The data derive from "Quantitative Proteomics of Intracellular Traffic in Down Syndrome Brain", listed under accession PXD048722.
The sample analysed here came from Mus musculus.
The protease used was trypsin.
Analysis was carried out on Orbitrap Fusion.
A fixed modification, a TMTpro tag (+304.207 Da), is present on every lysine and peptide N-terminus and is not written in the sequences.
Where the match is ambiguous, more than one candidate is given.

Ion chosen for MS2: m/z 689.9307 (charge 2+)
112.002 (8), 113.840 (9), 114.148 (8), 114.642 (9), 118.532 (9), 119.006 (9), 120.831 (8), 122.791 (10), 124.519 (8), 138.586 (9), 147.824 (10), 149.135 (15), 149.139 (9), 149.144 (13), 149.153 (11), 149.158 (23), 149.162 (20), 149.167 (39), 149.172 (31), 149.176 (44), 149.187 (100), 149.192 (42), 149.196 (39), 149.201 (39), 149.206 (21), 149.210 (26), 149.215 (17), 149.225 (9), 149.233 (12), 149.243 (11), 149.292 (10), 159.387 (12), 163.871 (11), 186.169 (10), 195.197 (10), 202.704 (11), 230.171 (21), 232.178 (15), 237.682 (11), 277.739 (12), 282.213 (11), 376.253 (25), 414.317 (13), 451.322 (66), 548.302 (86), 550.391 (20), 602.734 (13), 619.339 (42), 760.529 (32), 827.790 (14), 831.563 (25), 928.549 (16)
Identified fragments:
451.322,y1 +K
550.391,y2 +V
760.529,y4 +PL
831.563,y5 +A
376.253,b1 +A
548.302,b3 +GD
619.339,b4 +A
928.549,b7 +PLV
Hits:
1. AGDAPLVK, probability 99%
Modified residues: only the fixed ones; Elemental formula: C50[13C]14H109N11[15N]4O17; Monoisotopic mass: 1377.8477 Da; Precursor mass error: -0.6 ppm; Intensity explained: 28%; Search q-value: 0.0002; From protein: Protocadherin 9 (Pcdh9, F8VPK8); Location: 70-77; Order not fixed by the main ion series: G2-D3, P5-L6